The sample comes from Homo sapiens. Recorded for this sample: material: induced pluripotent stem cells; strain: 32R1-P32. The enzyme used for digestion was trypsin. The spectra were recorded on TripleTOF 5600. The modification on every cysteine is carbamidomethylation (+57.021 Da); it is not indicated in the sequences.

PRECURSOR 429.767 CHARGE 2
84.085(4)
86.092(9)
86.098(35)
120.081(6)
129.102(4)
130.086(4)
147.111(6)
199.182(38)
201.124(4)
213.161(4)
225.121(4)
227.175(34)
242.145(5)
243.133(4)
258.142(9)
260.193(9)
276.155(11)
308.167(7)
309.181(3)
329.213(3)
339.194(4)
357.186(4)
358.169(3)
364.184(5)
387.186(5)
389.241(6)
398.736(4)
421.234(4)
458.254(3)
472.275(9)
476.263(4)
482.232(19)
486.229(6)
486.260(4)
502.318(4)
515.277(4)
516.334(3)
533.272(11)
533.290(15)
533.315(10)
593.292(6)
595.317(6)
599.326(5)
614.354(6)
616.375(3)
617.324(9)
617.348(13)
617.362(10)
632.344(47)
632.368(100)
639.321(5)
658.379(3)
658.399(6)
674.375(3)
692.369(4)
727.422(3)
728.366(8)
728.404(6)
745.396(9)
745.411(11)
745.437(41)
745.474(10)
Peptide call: ILVGSLEK
Probability correct: 99%
Competing matches: none found
Modified residues: none
Molecular formula: C39H71N9O12
Calculated monoisotopic mass: 857.5222 Da
Cleavages seen: 7 of 7
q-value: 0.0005
Precursor neutral mass: 857.519 Da
Order taken from the database: none
Assigned peaks:
- Imm-L/I, 86.098
- y1-18, 129.102
- y1-17, 130.086
- y1, 147.111
- a2, 199.182
- internal-SL, 201.124
- internal-LE-18, 225.121
- b2, 227.175
- internal-LE, 243.133
- y2-18, 258.142
- y2, 276.155
- y6-17^2+, 308.167
- internal-GSLE, 387.186
- y3, 389.241
- y4-18, 458.254
- y4, 476.263
- y5-18, 515.277
- y5, 533.290
- y6-18, 614.354
- y6, 632.368
- y7-18, 727.422
- y7, 745.437